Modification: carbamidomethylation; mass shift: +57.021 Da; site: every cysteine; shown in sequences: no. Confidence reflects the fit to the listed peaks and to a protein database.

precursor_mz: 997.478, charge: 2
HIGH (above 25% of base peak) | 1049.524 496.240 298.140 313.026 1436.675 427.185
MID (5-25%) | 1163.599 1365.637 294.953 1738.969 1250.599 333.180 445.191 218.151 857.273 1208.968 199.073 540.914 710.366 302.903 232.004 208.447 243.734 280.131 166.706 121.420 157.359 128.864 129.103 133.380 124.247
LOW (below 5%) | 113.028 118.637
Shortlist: {"ESVELADSNPQNTIYDAK": 0.99}
Modified residues: none
Molecular formula: C84H132N22O34
Monoisotopic mass: 1992.9276 Da
Explained intensity: 62%
Cleavages seen: 9 of 17
From protein: Heat shock 70 kDa protein 13 (HSPA13, P48723)
Residues: 83-100
Organism: Homo sapiens
Residues whose order the peaks leave open: E1-E4, S8-N9, P10-N12, T13-I14, A17-K18
Matched peaks:
- 129.10: y_1-H2O
- 199.07: b_2-H2O
- 218.15: y_2
- 298.14: b_3-H2O
- 333.18: y_3
- 427.19: b_4-H2O
- 445.19: b_4
- 496.24: y_4
- 710.37: y_6
- 1049.52: y_9
- 1250.60: y_11
- 1365.64: y_12
- 1436.68: y_13

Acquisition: Sampled organism(s): Homo sapiens. Peptide fragmentation: HCD.